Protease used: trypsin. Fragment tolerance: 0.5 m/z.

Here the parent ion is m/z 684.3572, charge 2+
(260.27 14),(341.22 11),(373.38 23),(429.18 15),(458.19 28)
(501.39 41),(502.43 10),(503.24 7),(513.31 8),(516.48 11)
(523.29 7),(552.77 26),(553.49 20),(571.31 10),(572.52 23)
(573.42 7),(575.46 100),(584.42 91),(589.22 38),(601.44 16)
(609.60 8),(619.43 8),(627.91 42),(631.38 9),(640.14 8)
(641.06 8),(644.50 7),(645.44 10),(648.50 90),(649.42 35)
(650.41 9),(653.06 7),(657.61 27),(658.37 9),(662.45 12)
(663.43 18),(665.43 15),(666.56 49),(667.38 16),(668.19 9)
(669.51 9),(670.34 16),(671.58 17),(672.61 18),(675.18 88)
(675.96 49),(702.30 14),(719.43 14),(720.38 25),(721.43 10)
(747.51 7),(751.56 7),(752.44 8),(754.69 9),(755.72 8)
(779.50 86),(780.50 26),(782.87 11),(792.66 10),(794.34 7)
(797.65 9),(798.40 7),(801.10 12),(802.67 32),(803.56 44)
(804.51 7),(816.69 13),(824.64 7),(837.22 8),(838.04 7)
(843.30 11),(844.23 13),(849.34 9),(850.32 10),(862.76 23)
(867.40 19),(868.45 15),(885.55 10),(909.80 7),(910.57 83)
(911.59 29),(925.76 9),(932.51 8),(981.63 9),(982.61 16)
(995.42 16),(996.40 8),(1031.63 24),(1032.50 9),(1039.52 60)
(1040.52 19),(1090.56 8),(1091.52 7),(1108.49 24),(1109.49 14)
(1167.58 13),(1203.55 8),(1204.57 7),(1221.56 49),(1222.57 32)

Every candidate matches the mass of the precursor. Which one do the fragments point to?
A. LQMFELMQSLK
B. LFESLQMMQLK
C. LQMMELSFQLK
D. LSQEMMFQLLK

D. The counts of b and y ions that match are 8 for A, 6 for B, 6 for C and 17 for D.

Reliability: 0.99
Explained peaks: 260.27 is y2, 373.38 is y3, 501.39 is y4, 648.50 is y5, 779.50 is y6, 910.57 is y7, 1039.52 is y8, 1167.58 is y9, 584.42 is y9++, 627.91 is y10++, 458.19 is b4, 589.22 is b5, 720.38 is b6, 867.40 is b7, 995.42 is b8, 1108.49 is b9, 1221.56 is b10, 631.38 is y5-NH3, 571.31 is b5-H2O, 702.30 is b6-H2O, 849.34 is b7-H2O, 850.32 is b7-NH3, 1090.56 is b9-H2O, 1203.55 is b10-H2O, 675.18 is prec-H2O++, 502.43 is y4 M+1, 649.42 is y5 M+1, 721.43 is b6 M+1, 780.50 is y6 M+1, 911.59 is y7 M+1, 996.40 is b8 M+1, 1040.52 is y8 M+1, 1109.49 is b9 M+1, 1222.57 is b10 M+1